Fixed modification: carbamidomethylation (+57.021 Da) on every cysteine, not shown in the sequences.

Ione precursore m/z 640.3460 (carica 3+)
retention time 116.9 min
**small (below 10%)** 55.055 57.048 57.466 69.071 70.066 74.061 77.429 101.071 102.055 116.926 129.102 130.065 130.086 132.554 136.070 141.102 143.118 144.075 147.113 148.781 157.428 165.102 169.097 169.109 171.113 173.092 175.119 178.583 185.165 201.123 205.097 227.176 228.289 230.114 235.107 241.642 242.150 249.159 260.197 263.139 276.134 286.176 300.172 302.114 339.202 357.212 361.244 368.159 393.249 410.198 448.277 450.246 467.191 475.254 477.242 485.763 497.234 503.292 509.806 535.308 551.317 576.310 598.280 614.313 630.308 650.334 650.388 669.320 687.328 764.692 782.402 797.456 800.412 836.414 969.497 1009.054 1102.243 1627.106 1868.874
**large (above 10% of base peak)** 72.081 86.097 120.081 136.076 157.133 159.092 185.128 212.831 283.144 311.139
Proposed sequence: IATAGTDGIVAIWDSSTLK (prob. 90%)
Chemical formula: C85H139N21O29
Calculated monoisotopic mass: 1918.0048 Da
Bonds covered: 14 of 18
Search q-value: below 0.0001
Annotation: L/I immonium = 86.097, V immonium = 72.081, b2 = 185.128, W immonium = 159.092, a2 = 157.133, y6 = 650.334, y1 = 147.113, y7 = 836.414, internal GI = 171.113, y5 = 535.308, internal GI-28 = 143.118, y1-18 = 129.102, b9 = 800.412, y7-17^2 = 410.198, b4-18 = 339.202, b8 = 687.328, b9-18 = 782.402, b8-18 = 669.320, y2 = 260.197, y3 = 361.244, y1^2 = 74.061, y4 = 448.277, y1-17 = 130.086, internal WD = 302.114, b4 = 357.212, internal IW = 300.172, b7 = 630.308, y8^2 = 475.254, internal TAG = 230.114, b3 = 286.176, internal AT = 173.092

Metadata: The sample is from Cryptococcus neoformans VNI. The proteins had been digested by trypsin. The mass spectrometer was Q Exactive HF.